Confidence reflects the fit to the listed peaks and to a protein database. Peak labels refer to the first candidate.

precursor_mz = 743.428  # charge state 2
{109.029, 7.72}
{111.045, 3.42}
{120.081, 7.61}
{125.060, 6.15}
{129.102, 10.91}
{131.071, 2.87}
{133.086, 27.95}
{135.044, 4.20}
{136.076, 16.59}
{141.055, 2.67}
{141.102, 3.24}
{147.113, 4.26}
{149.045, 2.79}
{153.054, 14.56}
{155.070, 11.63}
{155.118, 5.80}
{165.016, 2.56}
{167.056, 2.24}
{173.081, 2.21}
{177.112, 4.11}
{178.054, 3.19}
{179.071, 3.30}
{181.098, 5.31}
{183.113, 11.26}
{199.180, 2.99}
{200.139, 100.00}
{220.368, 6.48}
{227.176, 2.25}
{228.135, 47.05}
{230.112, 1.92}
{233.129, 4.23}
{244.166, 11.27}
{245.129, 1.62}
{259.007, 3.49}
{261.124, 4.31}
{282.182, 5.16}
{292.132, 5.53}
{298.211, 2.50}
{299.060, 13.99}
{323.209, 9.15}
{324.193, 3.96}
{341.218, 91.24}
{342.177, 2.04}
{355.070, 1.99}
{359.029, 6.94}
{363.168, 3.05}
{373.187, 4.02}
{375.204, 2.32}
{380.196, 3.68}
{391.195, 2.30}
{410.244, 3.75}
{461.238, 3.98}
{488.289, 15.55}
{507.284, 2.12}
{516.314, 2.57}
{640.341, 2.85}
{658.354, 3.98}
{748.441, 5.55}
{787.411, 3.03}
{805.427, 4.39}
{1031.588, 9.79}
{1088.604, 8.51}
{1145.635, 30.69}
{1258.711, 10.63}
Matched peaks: 120.08 -> imm. F, 129.10 -> y1-H2O+, 147.11 -> y1+, 199.18 -> internal LL-CO, 200.14 -> a2+, 227.18 -> internal LL, 228.14 -> b2+, 244.17 -> y2+, 245.13 -> internal FP, 323.21 -> b3-H2O+, 324.19 -> b3-NH3+, 341.22 -> b3+, 488.29 -> y4+, 748.44 -> y6+, 1031.59 -> y9+, 1088.60 -> y10+, 1145.64 -> b11+, 1258.71 -> y12+
Best match: NLLGGPSVFIFPPK
Match probability: 0.50
Other candidates: NILGGPSVFIFPPK, 0.50
These differ only by I and L, which have the same mass.

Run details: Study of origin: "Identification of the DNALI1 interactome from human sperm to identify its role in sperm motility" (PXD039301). Organism(s): Homo sapiens. Experimental condition: material: sperm; treatment: IgG control immunoprecipitation; extract: immunoprecipitate, in-gel digest. Cleavage enzyme: trypsin. For these measurements the instrument was Orbitrap Fusion. Fragment peaks have been charge-reduced to 1+ wherever their charge could be determined.